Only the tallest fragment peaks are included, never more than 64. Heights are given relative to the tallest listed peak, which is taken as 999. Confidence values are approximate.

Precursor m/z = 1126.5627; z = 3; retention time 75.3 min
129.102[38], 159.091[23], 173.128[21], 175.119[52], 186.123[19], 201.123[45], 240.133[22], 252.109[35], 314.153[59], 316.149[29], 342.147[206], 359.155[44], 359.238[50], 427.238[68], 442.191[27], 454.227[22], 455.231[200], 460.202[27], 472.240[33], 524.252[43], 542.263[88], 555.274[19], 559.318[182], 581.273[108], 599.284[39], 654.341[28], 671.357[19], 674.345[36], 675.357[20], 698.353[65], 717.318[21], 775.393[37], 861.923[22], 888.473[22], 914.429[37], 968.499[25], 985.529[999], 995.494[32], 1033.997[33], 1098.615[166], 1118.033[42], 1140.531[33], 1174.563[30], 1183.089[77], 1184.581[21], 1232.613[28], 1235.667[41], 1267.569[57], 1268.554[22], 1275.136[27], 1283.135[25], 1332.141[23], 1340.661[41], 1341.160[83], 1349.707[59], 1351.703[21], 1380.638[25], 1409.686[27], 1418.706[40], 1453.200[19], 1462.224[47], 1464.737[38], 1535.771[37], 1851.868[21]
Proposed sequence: (pyro)-QMVLSGVDTVLGKSEEWADNHLPLTDAELAR
Probability: 0.99
Elemental formula: C147H233N39O50S | Monoisotopic mass: 3376.6609 Da | Error: +1.6 ppm | Share of listed intensity explained: 85% | Bonds covered: 20 of 30 | Protein: Perilipin-3 (PLIN3, O60664) | Position in protein: 183-213 | Species: Homo sapiens
Peak identities: {"175.119": "y1 +R", "359.238": "y3 +LA", "559.318": "y5 +AE", "674.345": "y6 +D", "775.393": "y7 +T", "888.473": "y8 +L", "985.529": "y9 +P", "1098.615": "y10 +L", "1235.667": "y11 +H", "1349.707": "y12 +N", "675.357": "y12(2+)", "1464.737": "y13 +D", "1535.771": "y14 +A", "1033.997": "y18(2+)", "1183.089": "y21(2+) +LGK", "1232.613": "y22(2+) +V", "1340.661": "y24(2+) +DT", "1418.706": "y26(2+) +GV", "1462.224": "y27(2+) +S", "342.147": "b3 +(pyro)-QMV", "455.231": "b4 +L", "542.263": "b5 +S", "599.284": "b6 +G", "698.353": "b7 +V", "914.429": "b9 +DT", "1140.531": "b21(2+)", "968.499": "y9-NH3", "1118.033": "y20-NH3(2+)", "1332.141": "y24-NH3(2+)", "524.252": "b5-H2O", "581.273": "b6-H2O", "314.153": "a3", "427.238": "a4", "173.128": "int(LS-CO)", "186.123": "int(GK)", "201.123": "int(LS)", "252.109": "int(NH)", "316.149": "int(VDT)", "359.155": "int(SGVD)", "159.091": "Imm-W", "1341.160": "y24(2+) isotope"}

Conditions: The sample material stems from Homo sapiens. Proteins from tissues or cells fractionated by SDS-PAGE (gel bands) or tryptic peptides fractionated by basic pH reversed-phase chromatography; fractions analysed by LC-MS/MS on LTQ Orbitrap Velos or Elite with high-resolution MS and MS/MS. Precursor fragmentation: HCD.